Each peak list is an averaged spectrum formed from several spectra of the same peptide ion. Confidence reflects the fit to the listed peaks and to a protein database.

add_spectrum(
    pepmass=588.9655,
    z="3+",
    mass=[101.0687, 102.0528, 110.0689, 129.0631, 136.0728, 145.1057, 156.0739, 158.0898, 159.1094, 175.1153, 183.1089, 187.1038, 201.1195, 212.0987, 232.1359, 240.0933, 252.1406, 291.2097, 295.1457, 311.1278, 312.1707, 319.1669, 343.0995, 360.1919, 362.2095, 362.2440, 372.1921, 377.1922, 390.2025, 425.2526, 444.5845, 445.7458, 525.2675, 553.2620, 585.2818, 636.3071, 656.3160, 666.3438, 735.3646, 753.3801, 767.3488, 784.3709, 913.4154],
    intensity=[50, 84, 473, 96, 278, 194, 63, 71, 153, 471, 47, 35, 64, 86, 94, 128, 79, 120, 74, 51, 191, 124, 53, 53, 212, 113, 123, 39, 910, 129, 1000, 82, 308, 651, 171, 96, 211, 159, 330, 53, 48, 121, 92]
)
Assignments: 390.2025 b3, 553.2620 b4, 110.0689 H immonium, 175.1153 y1, 735.3646 b6-H2O, 525.2675 a4, 136.0728 Y immonium, 362.2095 a3, 656.3160 y5, 145.1057 tag ion, 312.1707 y2, 585.2818 y4, 666.3438 b5, 159.1094 SV-CO internal, 425.2526 y3, 319.1669 b2, 372.1921 b3-H2O, 784.3709 y6, 232.1359 b1, 913.4154 y7, 102.0528 E immonium, 295.1457 y2-NH3, 158.0898 y1-NH3, 201.1195 LS internal, 753.3801 b6, 101.0687 Q immonium, 183.1089 LS-H2O internal, 187.1038 SV internal
Putative peptide: [iTRAQ4plex]-SSAYLSVEQAC[Carbamidomethyl]IHR (very strong)
Chemical formula: C72[13C]3H121N22[15N]O24S
Calculated monoisotopic mass: 1763.8747 Da
Intensity explained: 74%
Bond coverage: 13 of 13
From protein: Small ribosomal subunit protein bS1c (RPS1, Q93VC7)
Location: 122-135
Taxon: Arabidopsis thaliana

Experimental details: Organism(s): Arabidopsis thaliana. Fragmentation used: HCD.